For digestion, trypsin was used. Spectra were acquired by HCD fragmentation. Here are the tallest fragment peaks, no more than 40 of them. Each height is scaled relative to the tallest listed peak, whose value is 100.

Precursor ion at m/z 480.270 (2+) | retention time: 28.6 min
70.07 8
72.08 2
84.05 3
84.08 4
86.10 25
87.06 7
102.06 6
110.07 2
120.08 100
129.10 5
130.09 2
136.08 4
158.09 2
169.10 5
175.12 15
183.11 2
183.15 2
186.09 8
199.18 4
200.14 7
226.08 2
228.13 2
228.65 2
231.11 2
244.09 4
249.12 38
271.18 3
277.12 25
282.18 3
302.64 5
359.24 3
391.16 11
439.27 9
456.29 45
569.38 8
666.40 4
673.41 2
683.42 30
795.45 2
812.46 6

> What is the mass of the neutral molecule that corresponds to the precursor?
958.525 Da, which is the difference m/z − 1.00728 multiplied by 2.

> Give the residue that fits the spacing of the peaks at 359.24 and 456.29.
Difference 97.05, in line with proline (P) (residue mass 97.05).

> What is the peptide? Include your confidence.
FENLPALR
Certainty: 0.99

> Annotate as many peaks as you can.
{"175.12": "y1", "359.24": "y3", "456.29": "y4", "228.65": "y4(2+)", "569.38": "y5", "683.42": "y6", "812.46": "y7", "277.12": "b2", "391.16": "b3", "158.09": "y1-NH3", "271.18": "y2-NH3", "439.27": "y4-NH3", "666.40": "y6-NH3", "249.12": "a2", "169.10": "int. PA", "200.14": "int. NL-CO", "226.08": "int. EN-H2O", "228.13": "int. NL", "244.09": "int. EN", "282.18": "int. LPA", "70.07": "imm(P)", "84.05": "imm(E-H2O)", "86.10": "imm(L/I)", "87.06": "imm(N)", "102.06": "imm(E)", "120.08": "imm(F)"}

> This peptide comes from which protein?
glutathione transferase (EMGST1, Q27653), residues 188 to 195 (other genes whose proteins hold it: 3).

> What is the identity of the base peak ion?
m/z: 120.08 | Ion: imm(F) | Description: the immonium ion of phenylalanine

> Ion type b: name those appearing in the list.
b2 and b3.

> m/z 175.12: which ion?
m/z 175.12, ion y1, the last residue (R), charge 1+.